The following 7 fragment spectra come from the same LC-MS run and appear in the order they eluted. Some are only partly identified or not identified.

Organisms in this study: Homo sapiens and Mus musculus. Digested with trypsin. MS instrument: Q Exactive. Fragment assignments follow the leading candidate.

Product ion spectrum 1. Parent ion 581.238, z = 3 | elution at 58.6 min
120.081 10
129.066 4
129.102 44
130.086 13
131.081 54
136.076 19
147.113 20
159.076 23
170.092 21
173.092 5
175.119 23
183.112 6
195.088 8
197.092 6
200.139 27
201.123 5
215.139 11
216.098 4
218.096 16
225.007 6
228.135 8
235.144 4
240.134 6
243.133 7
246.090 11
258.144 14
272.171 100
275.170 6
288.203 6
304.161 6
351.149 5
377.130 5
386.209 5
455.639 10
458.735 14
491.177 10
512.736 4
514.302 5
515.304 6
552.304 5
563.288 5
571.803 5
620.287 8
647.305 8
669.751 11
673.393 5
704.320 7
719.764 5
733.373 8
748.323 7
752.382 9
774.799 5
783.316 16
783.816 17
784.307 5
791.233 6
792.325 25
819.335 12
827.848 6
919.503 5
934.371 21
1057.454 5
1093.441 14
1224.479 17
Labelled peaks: 131.081: a2 | 129.102: y1-H2O | 792.325: y14^2+ | 159.076: b2 | 147.113: y1 | 783.816: y14-NH3^2+ | 783.316: y14-H2O^2+ | 258.144: y2-NH3 | 130.086: y1-NH3 | 819.335: y15-NH3^2+ | 733.373: y6 | 620.287: y5 | 827.848: y15^2+ | 275.170: y2 | 386.209: y3-H2O | 216.098: b3
Proposed peptide: SAGEEEDGPVLTDEQK with a calcium ion in place of two protons (+37.947 Da); the site is not settled
Est. probability: 0.40
Precursor neutral mass: 1740.692 Da

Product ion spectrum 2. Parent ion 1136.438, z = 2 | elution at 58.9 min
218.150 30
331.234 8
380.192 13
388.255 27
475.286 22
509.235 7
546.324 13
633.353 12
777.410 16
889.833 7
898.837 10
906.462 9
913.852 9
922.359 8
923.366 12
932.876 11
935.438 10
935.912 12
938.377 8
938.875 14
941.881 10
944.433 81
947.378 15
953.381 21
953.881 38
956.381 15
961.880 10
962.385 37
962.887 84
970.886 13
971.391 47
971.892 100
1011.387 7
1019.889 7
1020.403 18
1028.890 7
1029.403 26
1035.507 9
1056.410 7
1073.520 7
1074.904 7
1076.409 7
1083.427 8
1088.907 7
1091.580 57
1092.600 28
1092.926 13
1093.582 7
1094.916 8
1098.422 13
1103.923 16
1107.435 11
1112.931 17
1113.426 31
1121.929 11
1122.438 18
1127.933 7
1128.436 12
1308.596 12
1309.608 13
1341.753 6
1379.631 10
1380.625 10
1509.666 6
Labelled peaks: 218.150: y2 | 388.255: y4 | 475.286: y5 | 777.410: y9 | 546.324: y6 | 380.192: int(PPGQ) | 1092.926: y22^2+ | 970.886: y20^2+ | 1309.608: y14 isotope | 1308.596: y14 | 1128.436: prec-NH3^2+ isotope | 633.353: y7 | 961.880: y20-H2O^2+ | 1380.625: y15 isotope | 1379.631: y15 | 913.852: y19-NH3^2+ | 922.359: y19^2+ | 331.234: y3 | 1127.933: prec-NH3^2+ | 1019.889: y21-NH3^2+
Proposed peptide: SEDPPGQEAGSEEEGSSASGLAK with an iron(III) ion in place of three protons (+52.911 Da); the site is not settled
Est. probability: 0.90
Precursor neutral mass: 2270.861 Da

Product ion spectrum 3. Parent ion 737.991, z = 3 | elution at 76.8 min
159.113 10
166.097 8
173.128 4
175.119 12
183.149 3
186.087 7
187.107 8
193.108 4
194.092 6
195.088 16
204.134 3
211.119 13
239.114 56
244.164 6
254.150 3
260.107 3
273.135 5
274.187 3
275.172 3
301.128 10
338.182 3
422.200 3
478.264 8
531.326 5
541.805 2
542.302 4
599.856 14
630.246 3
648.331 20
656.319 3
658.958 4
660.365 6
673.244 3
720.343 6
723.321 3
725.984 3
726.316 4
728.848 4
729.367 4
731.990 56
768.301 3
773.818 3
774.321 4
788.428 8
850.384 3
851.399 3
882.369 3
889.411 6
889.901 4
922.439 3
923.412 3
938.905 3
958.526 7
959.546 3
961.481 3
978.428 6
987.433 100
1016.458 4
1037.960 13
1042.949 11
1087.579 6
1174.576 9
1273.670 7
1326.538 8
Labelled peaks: 987.433: y16^2+ | 731.990: prec-H2O^3+ | 239.114: b2 | 648.331: y5 | 211.119: a2 | 1037.960: y17^2+ | 978.428: y16-H2O^2+ | 774.321: b13-H2O^2+ isotope | 773.818: b13-H2O^2+ | 630.246: y10^2+ | 882.369: y14^2+ | 850.384: y7 | 938.905: y15^2+ | 768.301: y12^2+
Proposed peptide: HTPLVEFEEEESDKRESE + a sodium ion in place of a proton (+21.982 Da) (site open)
Est. probability: 0.40
Precursor neutral mass: 2210.951 Da

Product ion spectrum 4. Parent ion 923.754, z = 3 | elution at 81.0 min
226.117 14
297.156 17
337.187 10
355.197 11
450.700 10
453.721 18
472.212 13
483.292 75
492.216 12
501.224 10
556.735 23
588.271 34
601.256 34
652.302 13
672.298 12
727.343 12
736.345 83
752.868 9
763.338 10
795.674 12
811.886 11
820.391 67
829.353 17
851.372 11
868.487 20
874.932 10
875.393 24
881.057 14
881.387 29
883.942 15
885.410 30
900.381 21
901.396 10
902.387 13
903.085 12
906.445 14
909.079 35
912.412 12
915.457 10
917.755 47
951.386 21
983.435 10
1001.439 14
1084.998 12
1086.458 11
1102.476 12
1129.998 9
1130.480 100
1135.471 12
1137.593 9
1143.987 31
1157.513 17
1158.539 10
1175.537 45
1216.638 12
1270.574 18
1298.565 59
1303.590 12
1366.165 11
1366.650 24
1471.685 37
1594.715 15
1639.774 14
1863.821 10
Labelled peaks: 1130.480: b10 | 736.345: y16^2+ | 483.292: y5 | 820.391: y18^2+ | 1298.565: b12 | 917.755: prec-H2O^3+ | 1175.537: y12 | 1471.685: y16 | 601.256: b5 | 588.271: y12^2+ | 1143.987: b23^2+ | 885.410: y27^3+ | 556.735: b10-H2O^2+ | 900.381: b8 | 951.386: b19^2+ | 868.487: y9 | 1270.574: a12 | 829.353: b7 | 1157.513: y12-H2O | 297.156: int(APAG) | 1594.715: b16 | 226.117: int(QP) | 1639.774: y18 | 1001.439: b9 | 472.212: b4 | 652.302: y14^2+ | 492.216: b9-H2O^2+ | 727.343: y16-H2O^2+ | 1303.590: y14 | 1102.476: a10 | 1084.998: y23^2+ | 1135.471: b23-NH3^2+ | 811.886: y18-NH3^2+ | 337.187: int(PAPA) | 450.700: b8^2+ | 501.224: b9^2+ | 983.435: b9-H2O
Proposed peptide: DRAEEPMATEPAPAGAPGDLGSQPPAAK and a calcium ion in place of two protons (+37.947 Da), position not fixed by the fragments
Est. probability: 0.40
Precursor neutral mass: 2768.240 Da

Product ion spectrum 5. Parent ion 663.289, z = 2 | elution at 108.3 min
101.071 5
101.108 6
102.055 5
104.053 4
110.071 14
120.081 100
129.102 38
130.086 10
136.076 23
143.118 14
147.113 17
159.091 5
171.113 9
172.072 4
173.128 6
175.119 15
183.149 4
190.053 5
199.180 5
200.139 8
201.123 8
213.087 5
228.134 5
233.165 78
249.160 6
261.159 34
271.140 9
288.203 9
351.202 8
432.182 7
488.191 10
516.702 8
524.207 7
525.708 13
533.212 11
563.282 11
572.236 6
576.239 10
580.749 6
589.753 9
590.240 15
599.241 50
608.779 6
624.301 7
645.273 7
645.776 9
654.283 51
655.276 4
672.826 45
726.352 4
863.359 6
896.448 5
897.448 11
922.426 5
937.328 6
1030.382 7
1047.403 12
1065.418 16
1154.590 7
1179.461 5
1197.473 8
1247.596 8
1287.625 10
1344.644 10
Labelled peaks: no ion series assigned
Proposed peptide: no peptide assigned
Precursor neutral mass: 1324.563 Da

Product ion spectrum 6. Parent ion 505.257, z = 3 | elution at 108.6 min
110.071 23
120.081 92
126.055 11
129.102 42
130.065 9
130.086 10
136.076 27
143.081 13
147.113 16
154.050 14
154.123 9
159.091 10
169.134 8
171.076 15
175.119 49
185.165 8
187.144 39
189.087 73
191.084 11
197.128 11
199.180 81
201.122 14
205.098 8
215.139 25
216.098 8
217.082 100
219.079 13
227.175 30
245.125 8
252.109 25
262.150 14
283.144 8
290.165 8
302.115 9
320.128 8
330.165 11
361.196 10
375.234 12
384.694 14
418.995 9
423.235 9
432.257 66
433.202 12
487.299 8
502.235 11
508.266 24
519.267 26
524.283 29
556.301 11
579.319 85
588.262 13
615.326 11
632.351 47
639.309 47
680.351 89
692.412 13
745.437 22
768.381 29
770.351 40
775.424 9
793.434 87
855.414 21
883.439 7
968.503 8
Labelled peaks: 120.081: Imm-F | 579.319: y5 | 199.180: a2 | 432.257: y4 | 175.119: y1 | 227.175: b2 | 262.150: y2 | 692.412: y6 | 375.234: y3 | 245.125: y2-NH3 | 290.165: y5^2+
Proposed peptide: LIIGDKEIFGISR with an iron(III) ion in place of three protons (+52.911 Da) (unlocalised)
Est. probability: 0.90
Precursor neutral mass: 1512.749 Da

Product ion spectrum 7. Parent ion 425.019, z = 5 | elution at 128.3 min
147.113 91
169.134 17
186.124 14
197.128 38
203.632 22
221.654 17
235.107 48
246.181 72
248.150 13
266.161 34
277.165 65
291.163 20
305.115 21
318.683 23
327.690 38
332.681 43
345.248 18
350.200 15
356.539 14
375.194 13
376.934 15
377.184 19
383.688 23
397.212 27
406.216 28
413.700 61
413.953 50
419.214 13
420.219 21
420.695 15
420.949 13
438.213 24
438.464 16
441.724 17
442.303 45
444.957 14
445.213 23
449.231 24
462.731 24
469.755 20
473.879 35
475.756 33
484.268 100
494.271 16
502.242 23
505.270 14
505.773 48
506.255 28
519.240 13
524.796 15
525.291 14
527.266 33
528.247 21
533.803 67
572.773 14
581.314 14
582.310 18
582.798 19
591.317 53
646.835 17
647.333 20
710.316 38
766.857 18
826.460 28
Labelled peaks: no ion series assigned
Proposed peptide: no confident match
Precursor neutral mass: 2120.059 Da